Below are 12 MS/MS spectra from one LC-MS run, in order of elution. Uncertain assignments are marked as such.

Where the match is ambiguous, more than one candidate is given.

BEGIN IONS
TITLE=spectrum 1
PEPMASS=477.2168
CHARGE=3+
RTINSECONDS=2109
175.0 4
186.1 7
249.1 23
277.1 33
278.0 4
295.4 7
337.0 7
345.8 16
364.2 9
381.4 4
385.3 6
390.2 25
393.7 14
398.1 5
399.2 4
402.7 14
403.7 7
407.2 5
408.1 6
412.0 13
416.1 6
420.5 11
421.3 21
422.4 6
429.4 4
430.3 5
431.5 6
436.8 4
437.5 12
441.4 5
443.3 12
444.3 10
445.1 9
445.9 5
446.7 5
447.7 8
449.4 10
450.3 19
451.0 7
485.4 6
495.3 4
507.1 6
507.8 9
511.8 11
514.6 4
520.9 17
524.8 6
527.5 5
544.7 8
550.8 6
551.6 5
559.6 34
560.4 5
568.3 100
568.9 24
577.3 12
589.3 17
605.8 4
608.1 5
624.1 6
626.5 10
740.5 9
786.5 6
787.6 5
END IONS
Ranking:
1. FESN[Deamidated]FNTQATNR [85%]
2. FESNFN[Deamidated]TQATNR [10%]
Theoretical neutral mass: 1428.6270 Da
Error: +1.1 ppm
Share of listed intensity explained: 45%
Residues whose order the peaks leave open: F1-E2, N4-F5, Q8-A9, T10-N11
What each peak is for the leading candidate:
- y1, 175.0
- a2, 249.1
- b2, 277.1
- y6++, 345.8
- b3, 364.2
- y3, 390.2
- y7++, 402.7
- b7++, 421.3
- y4-H2O, 443.3
- b9-H2O++, 511.8
- b9++, 520.9
- y10-H2O++, 568.3
- y10++, 577.3
- y5, 589.3

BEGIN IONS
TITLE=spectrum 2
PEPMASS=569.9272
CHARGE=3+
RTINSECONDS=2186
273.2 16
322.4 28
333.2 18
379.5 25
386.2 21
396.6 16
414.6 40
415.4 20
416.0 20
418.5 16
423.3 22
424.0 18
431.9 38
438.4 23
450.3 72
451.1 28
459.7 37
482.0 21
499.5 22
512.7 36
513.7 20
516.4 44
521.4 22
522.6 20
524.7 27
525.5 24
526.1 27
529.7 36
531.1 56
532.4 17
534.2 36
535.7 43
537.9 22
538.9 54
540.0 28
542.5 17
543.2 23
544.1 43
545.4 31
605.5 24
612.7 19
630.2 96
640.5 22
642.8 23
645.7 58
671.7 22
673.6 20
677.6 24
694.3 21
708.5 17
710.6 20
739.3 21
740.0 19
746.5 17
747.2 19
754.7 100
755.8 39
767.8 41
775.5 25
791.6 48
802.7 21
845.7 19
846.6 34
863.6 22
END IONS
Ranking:
1. SQGGGD[Carbamidomethyl]DTAANNIQFR [35%]
2. SQGGGDD[Carbamidomethyl]TAANNIQFR [35%]
3. other [30%]
What each peak is for the leading candidate:
- b3, 273.2
- y2, 322.4
- y6++, 396.6
- b9++, 424.0
- y3, 450.3
- y3 isotope, 451.1
- b10++, 459.7
- b11++, 516.4
- b13++, 630.2
- y5, 677.6
- b14++, 694.3
- y14++, 747.2
- b8, 775.5
- y6, 791.6
- b9, 846.6

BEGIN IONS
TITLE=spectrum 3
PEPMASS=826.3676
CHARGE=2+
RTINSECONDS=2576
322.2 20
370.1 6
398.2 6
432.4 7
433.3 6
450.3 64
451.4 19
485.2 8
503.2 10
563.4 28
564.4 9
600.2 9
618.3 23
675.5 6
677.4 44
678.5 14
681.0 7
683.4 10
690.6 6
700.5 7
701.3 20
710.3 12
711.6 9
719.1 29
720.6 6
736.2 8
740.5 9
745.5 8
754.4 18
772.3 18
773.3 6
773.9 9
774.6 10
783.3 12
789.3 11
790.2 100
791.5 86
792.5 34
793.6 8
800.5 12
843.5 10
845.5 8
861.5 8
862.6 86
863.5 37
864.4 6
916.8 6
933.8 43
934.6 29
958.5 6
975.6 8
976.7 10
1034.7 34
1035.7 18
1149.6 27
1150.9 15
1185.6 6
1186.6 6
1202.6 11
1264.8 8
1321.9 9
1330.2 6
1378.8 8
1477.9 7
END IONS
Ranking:
1. SQ[Deamidated]GGGDDTAANNIQFR [95%]
Theoretical neutral mass: 1650.7234 Da
Error: -1.7 ppm
Share of listed intensity explained: 77%
Residues whose order the peaks leave open: S1-G3
What each peak is:
- y2, 322.2
- b5-H2O, 370.1
- y3-H2O, 432.4
- y3, 450.3
- y3 isotope, 451.4
- b6-H2O, 485.2
- b6, 503.2
- y4, 563.4
- y4 isotope, 564.4
- b7-H2O, 600.2
- b7, 618.3
- y5, 677.4
- y5 isotope, 678.5
- y13-H2O++, 681.0
- b8-H2O, 701.3
- b9-H2O, 772.3
- b9, 790.2
- y6, 791.5
- y6 isotope, 792.5
- y7-NH3, 845.5
- b10, 861.5
- y7, 862.6
- y7 isotope, 863.5
- y8, 933.8
- y8 isotope, 934.6
- b11-NH3, 958.5
- b11, 975.6
- y9, 1034.7
- y9 isotope, 1035.7
- y10, 1149.6
- b13-NH3, 1185.6
- b13, 1202.6
- y11, 1264.8
- y12, 1321.9
- y13, 1378.8
- b15, 1477.9

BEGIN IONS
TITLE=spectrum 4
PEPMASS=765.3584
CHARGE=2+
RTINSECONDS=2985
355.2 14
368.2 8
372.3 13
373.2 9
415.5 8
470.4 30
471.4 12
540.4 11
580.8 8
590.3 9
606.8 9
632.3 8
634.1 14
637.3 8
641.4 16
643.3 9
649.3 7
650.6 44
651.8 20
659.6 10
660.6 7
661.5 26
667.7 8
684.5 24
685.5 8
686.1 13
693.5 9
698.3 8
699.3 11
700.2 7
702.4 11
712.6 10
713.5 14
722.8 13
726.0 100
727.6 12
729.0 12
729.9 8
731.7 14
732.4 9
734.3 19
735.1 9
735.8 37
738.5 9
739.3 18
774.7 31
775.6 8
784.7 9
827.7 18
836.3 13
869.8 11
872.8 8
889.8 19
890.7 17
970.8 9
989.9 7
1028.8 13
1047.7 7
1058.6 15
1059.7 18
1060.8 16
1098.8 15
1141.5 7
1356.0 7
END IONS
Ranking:
1. C[Pyro-carbamidomethyl]NNLRDLTQQER [70%]
2. other [30%]
What each peak is:
- b3-NH3, 355.2
- b3, 372.3
- y3-NH3, 415.5
- y10++, 637.3
- b5, 641.4
- y5, 661.5
- b6-H2O, 738.5
- y6, 774.7
- y6 isotope, 775.6
- y7-NH3, 872.8
- y7, 889.8
- b8, 970.8
- b9, 1098.8
- b11, 1356.0

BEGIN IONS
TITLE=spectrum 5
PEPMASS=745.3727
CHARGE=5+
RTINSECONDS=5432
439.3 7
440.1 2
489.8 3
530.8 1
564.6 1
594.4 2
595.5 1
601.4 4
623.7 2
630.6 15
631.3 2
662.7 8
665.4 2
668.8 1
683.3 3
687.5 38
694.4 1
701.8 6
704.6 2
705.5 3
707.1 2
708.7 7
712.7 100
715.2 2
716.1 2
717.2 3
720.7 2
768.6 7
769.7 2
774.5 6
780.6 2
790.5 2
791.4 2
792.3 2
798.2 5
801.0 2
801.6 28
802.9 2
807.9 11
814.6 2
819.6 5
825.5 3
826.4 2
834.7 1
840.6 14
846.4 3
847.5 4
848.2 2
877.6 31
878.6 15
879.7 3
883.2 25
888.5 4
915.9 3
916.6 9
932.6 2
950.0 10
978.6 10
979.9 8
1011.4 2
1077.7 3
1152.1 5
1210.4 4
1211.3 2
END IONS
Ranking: no confident match

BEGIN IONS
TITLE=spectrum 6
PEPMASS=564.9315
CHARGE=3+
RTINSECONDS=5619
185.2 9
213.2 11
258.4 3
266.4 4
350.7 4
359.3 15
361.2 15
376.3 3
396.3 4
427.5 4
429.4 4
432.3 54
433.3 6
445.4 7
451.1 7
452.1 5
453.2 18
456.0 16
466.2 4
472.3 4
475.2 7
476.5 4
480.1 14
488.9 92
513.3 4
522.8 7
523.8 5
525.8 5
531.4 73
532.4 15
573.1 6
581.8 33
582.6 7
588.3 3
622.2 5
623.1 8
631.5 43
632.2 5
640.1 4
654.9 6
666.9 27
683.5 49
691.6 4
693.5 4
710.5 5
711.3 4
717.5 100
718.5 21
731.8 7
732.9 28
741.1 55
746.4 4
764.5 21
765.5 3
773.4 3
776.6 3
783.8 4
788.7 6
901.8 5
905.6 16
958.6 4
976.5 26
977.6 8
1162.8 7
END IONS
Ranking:
1. IVSDGN[Deamidated]GM[Oxidation]NAWVAWR [75%]
2. IVSDGNGM[Oxidation]N[Deamidated]AWVAWR [25%]
What each peak is for the leading candidate:
- a2, 185.2
- b2, 213.2
- y4++, 266.4
- y5++, 359.3
- y2, 361.2
- b8++, 396.3
- y3, 432.3
- y3 isotope, 433.3
- b9++, 453.2
- b5, 472.3
- b10++, 488.9
- y4, 531.4
- y4 isotope, 532.4
- b11++, 581.8
- b12++, 631.5
- y11++, 640.1
- b13++, 666.9
- y5, 717.5
- y5 isotope, 718.5
- y13++, 741.1
- b8-H2O, 773.4
- b9, 905.6
- b10, 976.5
- b10 isotope, 977.6

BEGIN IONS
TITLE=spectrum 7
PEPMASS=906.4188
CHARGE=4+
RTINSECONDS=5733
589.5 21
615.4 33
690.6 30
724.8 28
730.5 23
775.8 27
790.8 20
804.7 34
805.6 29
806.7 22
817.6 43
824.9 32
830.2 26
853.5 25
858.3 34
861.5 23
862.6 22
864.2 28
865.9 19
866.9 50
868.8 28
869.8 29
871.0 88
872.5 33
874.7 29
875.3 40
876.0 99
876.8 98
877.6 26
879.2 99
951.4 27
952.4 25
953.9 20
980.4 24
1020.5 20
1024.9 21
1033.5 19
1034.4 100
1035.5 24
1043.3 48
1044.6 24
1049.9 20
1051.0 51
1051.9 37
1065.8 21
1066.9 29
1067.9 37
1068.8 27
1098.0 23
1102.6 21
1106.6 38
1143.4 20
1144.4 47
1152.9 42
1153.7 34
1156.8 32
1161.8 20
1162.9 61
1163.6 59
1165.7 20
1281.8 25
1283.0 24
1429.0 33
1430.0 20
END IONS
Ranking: no reliable match

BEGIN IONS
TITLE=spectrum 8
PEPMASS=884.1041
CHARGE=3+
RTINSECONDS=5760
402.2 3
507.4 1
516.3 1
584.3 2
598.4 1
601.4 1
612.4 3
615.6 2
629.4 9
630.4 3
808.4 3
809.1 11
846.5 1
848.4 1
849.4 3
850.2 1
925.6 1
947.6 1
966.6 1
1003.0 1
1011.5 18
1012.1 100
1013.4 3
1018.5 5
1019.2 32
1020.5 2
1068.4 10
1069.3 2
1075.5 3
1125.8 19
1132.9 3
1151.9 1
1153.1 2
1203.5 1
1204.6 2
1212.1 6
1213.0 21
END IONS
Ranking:
1. NLC[Carbamidomethyl]NIPC[Propionamide]SALLSSDITASVNC[Carbamidomethyl]AKK [25%]
2. other [75%]
What each peak is:
- y22+++, 808.4
- y19++, 1018.5
- y20++, 1075.5
- b21++, 1153.1
- y22++, 1212.1

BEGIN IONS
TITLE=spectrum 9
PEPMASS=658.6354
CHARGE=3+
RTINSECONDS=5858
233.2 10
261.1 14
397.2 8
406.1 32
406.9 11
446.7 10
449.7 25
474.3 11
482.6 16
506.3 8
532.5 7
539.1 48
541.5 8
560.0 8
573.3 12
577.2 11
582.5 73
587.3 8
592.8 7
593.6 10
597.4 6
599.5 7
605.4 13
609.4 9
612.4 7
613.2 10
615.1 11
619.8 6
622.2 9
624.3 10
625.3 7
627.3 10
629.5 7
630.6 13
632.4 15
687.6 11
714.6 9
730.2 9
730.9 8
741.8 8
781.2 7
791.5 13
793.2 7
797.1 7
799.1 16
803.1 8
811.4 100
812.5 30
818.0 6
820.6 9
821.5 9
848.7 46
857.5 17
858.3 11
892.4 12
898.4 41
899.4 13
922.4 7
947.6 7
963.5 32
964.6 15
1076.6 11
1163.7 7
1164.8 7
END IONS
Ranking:
1. LFVDSC[Carbamidomethyl]VAALSPDGDSSPH [99%]
Theoretical neutral mass: 1972.8837 Da
Error: +0.4 ppm
Share of listed intensity explained: 57%
Residues whose order the peaks leave open: L1-F2, V3-C6, P12-S16, S17-H19
What each peak is:
- a2, 233.2
- b2, 261.1
- y8++, 406.1
- y9++, 449.7
- y10++, 506.3
- b10++, 539.1
- b11-H2O++, 573.3
- y12++, 577.2
- b11++, 582.5
- y13++, 627.3
- y16-H2O++, 799.1
- y8, 811.4
- y8 isotope, 812.5
- b16++, 818.0
- b7, 821.5
- y17++, 857.5
- b8, 892.4
- y9, 898.4
- y9 isotope, 899.4
- b9, 963.5
- b9 isotope, 964.6
- b10, 1076.6
- b11, 1163.7

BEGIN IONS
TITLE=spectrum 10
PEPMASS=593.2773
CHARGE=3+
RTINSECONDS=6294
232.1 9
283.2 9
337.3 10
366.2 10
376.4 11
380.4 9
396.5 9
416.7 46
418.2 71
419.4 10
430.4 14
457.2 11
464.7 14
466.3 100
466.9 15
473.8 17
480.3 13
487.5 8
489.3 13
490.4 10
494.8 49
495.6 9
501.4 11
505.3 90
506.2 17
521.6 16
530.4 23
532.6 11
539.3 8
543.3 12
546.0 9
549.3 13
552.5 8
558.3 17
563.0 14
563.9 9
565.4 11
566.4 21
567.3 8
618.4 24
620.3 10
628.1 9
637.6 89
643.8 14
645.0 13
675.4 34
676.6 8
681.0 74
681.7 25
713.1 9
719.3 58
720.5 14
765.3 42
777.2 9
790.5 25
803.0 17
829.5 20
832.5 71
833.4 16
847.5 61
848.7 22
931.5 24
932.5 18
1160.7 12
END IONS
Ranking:
1. C[Carbamidomethyl]SD[Carbamidomethyl]EAVLVGDGLSWGR [40%]
2. C[Carbamidomethyl]SDE[Carbamidomethyl]AVLVGDGLSWGR [30%]
3. other [30%]
What each peak is for the leading candidate:
- y2, 232.1
- b7++, 416.7
- y3, 418.2
- y3 isotope, 419.4
- b8++, 466.3
- y9++, 473.8
- b9++, 494.8
- y4, 505.3
- y4 isotope, 506.2
- y10++, 530.4
- b10-H2O++, 543.3
- b4, 549.3
- b10++, 552.5
- y5, 618.4
- b5, 620.3
- b12++, 637.6
- y6, 675.4
- y6 isotope, 676.6
- b13++, 681.0
- b6, 719.3
- y7, 790.5
- y8-H2O, 829.5
- b7, 832.5
- b7 isotope, 833.4
- y8, 847.5
- y8 isotope, 848.7
- b8, 931.5
- b8 isotope, 932.5
- b11, 1160.7

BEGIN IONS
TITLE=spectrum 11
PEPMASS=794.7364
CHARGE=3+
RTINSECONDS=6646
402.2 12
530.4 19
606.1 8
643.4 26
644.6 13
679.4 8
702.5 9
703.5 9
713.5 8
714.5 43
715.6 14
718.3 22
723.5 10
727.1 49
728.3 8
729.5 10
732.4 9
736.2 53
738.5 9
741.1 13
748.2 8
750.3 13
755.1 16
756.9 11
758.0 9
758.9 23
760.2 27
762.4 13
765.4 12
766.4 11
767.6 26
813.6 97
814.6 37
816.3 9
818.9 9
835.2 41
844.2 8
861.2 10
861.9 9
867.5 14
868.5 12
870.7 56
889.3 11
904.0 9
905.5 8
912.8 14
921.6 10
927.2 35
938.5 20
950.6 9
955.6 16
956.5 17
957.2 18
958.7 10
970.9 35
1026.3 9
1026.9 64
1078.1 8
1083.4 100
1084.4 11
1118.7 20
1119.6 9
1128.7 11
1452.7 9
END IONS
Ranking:
1. QQN[Deamidated]AYGGFASTQDTVVALQALAK [35%]
2. Q[Deamidated]QNAYGGFASTQDTVVALQALAK [30%]
3. QQ[Deamidated]NAYGGFASTQDTVVALQALAK [15%]
4. QQNAYGGFASTQ[Deamidated]DTVVALQALAK [10%]
What each peak is for the leading candidate:
- y4, 402.2
- y5, 530.4
- y6, 643.4
- y6 isotope, 644.6
- y13++, 679.4
- y7, 714.5
- y7 isotope, 715.6
- b14-H2O++, 727.1
- b14++, 736.2
- y8, 813.6
- y8 isotope, 814.6
- b16++, 835.2
- b8, 867.5
- b17++, 870.7
- y18++, 889.3
- y9, 912.8
- b18++, 927.2
- b9, 938.5
- y19++, 970.9
- b20++, 1026.9
- b21++, 1083.4
- b22++ or y22-H2O++, 1118.7
- y11, 1128.7
- b14-H2O, 1452.7

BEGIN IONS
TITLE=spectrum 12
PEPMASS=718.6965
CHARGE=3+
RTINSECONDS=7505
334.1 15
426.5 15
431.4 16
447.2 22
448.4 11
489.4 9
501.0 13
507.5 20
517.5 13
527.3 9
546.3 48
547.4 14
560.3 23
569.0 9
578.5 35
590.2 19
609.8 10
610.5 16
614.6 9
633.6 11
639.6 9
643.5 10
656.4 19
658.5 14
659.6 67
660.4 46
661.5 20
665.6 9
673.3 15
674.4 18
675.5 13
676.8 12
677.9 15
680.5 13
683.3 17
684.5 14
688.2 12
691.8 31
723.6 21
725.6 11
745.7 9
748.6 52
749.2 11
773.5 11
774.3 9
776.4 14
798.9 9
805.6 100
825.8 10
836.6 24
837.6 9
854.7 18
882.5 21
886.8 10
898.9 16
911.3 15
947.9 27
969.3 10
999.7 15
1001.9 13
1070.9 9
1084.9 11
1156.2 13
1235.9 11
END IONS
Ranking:
1. DW[Dioxidation]LVIPDAAAAYIYEAVNK [85%]
2. other [15%]
Theoretical neutral mass: 2153.0681 Da
Error: -0.2 ppm
Share of listed intensity explained: 38%
Residues whose order the peaks leave open: D1-W2, P6-A9, A16-V17, N18-K19
What each peak is:
- b2, 334.1
- y4, 431.4
- b3, 447.2
- b9++, 507.5
- b4, 546.3
- b4 isotope, 547.4
- y5, 560.3
- b11++, 578.5
- b5, 659.6
- y6, 723.6
- y14++, 748.6
- y7, 836.6
- y7 isotope, 837.6
- y16++, 854.7
- y17++, 911.3
- b17++, 947.9
- y8, 999.7

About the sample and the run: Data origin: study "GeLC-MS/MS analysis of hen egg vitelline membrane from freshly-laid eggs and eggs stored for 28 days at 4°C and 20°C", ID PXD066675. Sample source (organism): Gallus gallus. Recorded for this sample: strain: Lohmann Tradition laying hens; material: egg vitelline membrane; time: 28 days storage; treatment: storage at 20 °C. Proteins were cut into peptides with trypsin. What were the spectra measured on? LTQ Orbitrap Velos. Fragment m/z values are accurate only to about 0.5.